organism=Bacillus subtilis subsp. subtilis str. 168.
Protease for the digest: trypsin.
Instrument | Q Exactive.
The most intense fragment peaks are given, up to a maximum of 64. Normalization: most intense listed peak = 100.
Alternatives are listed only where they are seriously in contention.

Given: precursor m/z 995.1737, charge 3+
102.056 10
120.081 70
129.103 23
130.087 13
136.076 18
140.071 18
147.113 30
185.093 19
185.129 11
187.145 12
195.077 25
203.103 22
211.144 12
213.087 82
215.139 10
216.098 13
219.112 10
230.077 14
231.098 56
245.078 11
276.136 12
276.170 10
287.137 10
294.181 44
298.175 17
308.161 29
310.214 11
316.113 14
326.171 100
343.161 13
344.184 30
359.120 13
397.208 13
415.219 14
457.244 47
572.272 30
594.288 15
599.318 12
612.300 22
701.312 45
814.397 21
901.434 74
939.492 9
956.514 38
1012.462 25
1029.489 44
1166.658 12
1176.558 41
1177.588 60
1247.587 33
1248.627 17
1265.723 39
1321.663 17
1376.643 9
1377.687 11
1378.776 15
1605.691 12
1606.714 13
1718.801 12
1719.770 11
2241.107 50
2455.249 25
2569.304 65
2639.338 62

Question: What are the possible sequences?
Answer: ETIANTLGRPLVLNDEAFQSIEDYFK (0.99)

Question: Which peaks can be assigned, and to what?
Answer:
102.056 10 a1
120.081 70 imm(F)
129.103 23 y1-H2O
130.087 13 y1-NH3
136.076 18 imm(Y)
140.071 18 n/a
147.113 30 y1
185.093 19 n/a
185.129 11 internal IA
187.145 12 internal TI-CO
195.077 25 n/a
203.103 22 a2
211.144 12 internal PL
213.087 82 b2-H2O
215.139 10 internal TI
216.098 13 internal NT
219.112 10 internal AF
230.077 14 internal ND
231.098 56 b2
245.078 11 internal DE
276.136 12 internal FQ
276.170 10 y2-H2O
287.137 10 internal ANT
294.181 44 y2
298.175 17 n/a
308.161 29 n/a
310.214 11 internal PLV
316.113 14 internal DEA
326.171 100 b3-H2O
343.161 13 internal LND
344.184 30 b3
359.120 13 internal NDE
397.208 13 b4-H2O
415.219 14 b4
457.244 47 y3
572.272 30 y4
594.288 15 n/a
599.318 12 n/a
612.300 22 b6-H2O
701.312 45 y5
814.397 21 y6
901.434 74 y7
939.492 9 b9-NH3
956.514 38 b9
1012.462 25 y8-NH3
1029.489 44 y8
1166.658 12 b11
1176.558 41 y9
1177.588 60 y20++
1247.587 33 y10
1248.627 17 n/a
1265.723 39 b12
1321.663 17 n/a
1376.643 9 y11
1377.687 11 n/a
1378.776 15 n/a
1605.691 12 y13
1606.714 13 n/a
1718.801 12 y14
1719.770 11 n/a
2241.107 50 y19
2455.249 25 y21
2569.304 65 y22
2639.338 62 n/a

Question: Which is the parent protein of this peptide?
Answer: Putative competence-damage inducible protein (cinA, P46323), residues 83 to 108.

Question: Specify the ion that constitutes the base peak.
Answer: For m/z 326.171, the assignment is b3-H2O: the first 3 residues (ETI), charge 1+ after loss of water.

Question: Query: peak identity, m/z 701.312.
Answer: At m/z 701.312: y5, corresponding to the last 5 residues (EDYFK), charge 1+.

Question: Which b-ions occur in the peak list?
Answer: b2, b3, b4, b9, b11 and b12.